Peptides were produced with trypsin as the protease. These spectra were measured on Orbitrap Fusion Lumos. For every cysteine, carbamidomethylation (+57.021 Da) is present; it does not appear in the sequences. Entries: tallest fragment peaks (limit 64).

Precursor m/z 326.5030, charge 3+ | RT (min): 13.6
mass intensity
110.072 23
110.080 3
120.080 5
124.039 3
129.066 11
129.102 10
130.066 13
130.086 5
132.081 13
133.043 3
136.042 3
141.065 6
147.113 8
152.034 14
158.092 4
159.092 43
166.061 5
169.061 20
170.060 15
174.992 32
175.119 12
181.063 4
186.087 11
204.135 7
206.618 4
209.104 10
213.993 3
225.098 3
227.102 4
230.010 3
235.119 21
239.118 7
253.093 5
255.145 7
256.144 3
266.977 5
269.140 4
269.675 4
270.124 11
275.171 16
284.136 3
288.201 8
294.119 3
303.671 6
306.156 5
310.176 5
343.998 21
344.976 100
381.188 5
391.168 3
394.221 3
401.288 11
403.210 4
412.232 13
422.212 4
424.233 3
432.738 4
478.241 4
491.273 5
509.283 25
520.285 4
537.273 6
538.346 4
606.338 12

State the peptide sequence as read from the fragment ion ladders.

Precursor: m/z 326.5030; charge: 3+; neutral mass: 976.487 Da.

y series, C-terminal end first, starting from the mass of water plus a proton (19.018):
y1 147.113: +128.095 = K
y2 204.135: +57.022 = G
y3 275.171: +71.036 = A
y4 412.232: +137.061 = H
y5 509.283: +97.051 = P
y6 606.338: +97.055 = P
Last y -> MH+ (whole peptide): 371.16 = a gap, left open

Combined: (371.16 Da)PPHAGK. These steps give only the mass of each gap.

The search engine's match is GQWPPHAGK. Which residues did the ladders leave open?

The gap of 371.16 is GQW, calculated 371.159.
Its calculated mass is 976.488 Da, and the precursor gives 976.487.

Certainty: very high
Annotation:
  110.072 imm H
  129.102 y1-H2O
  130.086 y1-NH3
  147.113 y1
  158.092 a2
  159.092 imm W
  169.061 b2-NH3
  186.087 b2
  204.135 y2
  206.618 y4++
  255.145 y5++
  275.171 y3
  303.671 y6++
  306.156 internal PHA
  394.221 y4-H2O
  403.210 internal PPHA
  412.232 y4
  509.283 y5
  606.338 y6